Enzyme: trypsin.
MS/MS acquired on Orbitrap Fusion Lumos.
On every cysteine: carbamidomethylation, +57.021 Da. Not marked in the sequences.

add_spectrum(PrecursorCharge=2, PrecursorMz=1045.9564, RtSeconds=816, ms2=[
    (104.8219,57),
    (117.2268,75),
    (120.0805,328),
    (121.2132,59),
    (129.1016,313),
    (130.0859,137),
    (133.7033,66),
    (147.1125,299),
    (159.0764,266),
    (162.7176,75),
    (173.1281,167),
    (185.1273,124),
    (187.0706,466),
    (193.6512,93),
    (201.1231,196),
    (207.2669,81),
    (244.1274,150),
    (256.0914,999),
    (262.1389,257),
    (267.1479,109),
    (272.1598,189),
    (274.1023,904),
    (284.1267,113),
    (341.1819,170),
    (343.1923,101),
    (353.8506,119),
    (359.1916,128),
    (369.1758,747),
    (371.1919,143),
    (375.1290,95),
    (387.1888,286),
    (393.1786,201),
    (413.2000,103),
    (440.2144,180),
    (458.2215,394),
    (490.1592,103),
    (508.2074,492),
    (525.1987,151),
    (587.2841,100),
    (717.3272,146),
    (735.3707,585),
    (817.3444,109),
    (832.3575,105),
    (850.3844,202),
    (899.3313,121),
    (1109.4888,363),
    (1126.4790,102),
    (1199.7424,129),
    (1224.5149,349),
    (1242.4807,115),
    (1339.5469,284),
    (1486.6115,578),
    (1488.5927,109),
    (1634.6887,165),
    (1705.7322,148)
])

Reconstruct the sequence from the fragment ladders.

The uncharged mass of the precursor at m/z 1045.9564 (2+) is 2089.898 Da.

y ions in order from the C-terminus, measured from water plus a proton (19.018):
y1 147.1125: +128.0947 = K
y2 262.1389: +115.0264 = D
y3 393.1786: +131.0397 = M
y4 508.2074: +115.0288 = D
y6 735.3707: +227.1633 = a mass that would fit K + V
y7 850.3844: +115.0137 = D
y9 1109.4888: +259.1044 = a mass that would fit C(+57.02) + V, or M + Q
y10 1224.5149: +115.0261 = D
y11 1339.5469: +115.0320 = D
y12 1486.6115: +147.0646 = F
Last y -> MH+ (whole peptide): 604.29 = a gap, left open

b ladder (N-terminus first), start = proton (1.007):
b(n) 187.0706: +186.0633 = a mass that would fit W, or A + D, or E + G
b(n) 274.1023: +87.0317 = S
b(n) 387.1888: +113.0865 = L/I
b(n) 458.2215: +71.0327 = A

The complement of y 1486.6115 lies 147.08 from b 458.2215: F

These steps get as far as [gap 186.0633]SLAFFDD[gap 259.1044]D[gap 227.1633]DMDK, leaving the gaps open. L is written for L/I.

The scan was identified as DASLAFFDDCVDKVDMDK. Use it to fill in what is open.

Gap 186.0633 -> DA (186.064)
Gap 259.1044 -> C[+57.0215]V (259.099)
Gap 227.1633 -> KV (227.163)
The peptide's calculated mass is 2089.897 Da.

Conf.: near certain
Ion assignments:
256.0914  b3-H2O
274.1023  b3
369.1758  b4-H2O
735.3707  y6
1486.6115  y12
508.2074  y4
187.0706  b2
458.2215  b5
1109.4888  y9
1224.5149  y10
120.0805  imm. F
129.1016  y1-H2O
147.1125  y1
387.1888  b4
1339.5469  y11
159.0764  a2
262.1389  y2
850.3844  y7
393.1786  y3
201.1231  int SL
272.1598  int ASL
440.2144  b5-H2O
173.1281  int SL-CO
525.1987  int FFDD
244.1274  y2-H2O
130.0859  y1-NH3
359.1916  a4
185.1273  int LA
817.3444  y13(2+)
490.1592  int DDCV
587.2841  b6-H2O
375.1290  int DCV